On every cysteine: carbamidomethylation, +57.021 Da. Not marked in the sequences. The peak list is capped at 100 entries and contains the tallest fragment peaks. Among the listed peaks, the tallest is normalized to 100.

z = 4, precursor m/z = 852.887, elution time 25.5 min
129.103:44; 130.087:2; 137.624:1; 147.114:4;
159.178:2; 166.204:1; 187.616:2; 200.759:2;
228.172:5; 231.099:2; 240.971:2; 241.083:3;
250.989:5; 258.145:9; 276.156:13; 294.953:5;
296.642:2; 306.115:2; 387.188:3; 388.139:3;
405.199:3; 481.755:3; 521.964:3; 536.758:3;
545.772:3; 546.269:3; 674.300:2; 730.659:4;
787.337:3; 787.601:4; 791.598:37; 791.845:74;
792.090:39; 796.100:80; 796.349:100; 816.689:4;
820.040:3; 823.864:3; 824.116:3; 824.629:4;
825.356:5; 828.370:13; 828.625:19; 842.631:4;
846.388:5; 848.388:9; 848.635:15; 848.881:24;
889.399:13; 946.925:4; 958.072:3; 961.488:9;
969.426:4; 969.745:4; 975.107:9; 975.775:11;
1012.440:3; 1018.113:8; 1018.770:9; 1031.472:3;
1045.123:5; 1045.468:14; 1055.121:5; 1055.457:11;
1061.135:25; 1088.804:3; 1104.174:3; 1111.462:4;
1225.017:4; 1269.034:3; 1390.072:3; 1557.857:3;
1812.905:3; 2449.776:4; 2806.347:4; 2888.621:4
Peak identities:
ion	m/z
y1 +K	147.114
y2 +E	276.156
y3 +E	405.199
y8	961.488
y9^2+ +E	545.772
y14^2+	825.356
y15^2+ +K	889.399
y16^2+ +D	946.925
y24^3+	975.107
y25^3+ +E	1018.113
y26^3+ +E	1061.135
y26^4+	796.100
b2 +VK	228.172
b18^3+	730.659
b20^3+ +EE	816.689
b26^3+	1045.123
y1-H2O	129.103
y1-NH3	130.087
y2-H2O	258.145
y3-H2O	387.188
y9-H2O^2+	536.758
precursor-H2O^4+	848.388
precursor-NH3^4+	848.635
int. EEE	388.139
y9^2+ 13C	546.269
y26^4+ 13C	796.349
precursor-NH3^4+ 13C	848.881
Hits: {"VKEEEEEKEEEKDKGDEEEEGEEKLEEK": "strong, 90%"}
Formula: C139H222N34O65; Theoretical neutral mass: 3407.5111 Da; Share of listed intensity explained: 54%; Protein match: Calnexin (CANX, P27824); Location: 524-551; Organism: Homo sapiens; Observed mass: 3407.519 Da; Order not shown by the fragments: V1-K2, E5-K12, G15-E18, G21-L25

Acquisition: Organism: Homo sapiens. Which fragmentation method? HCD.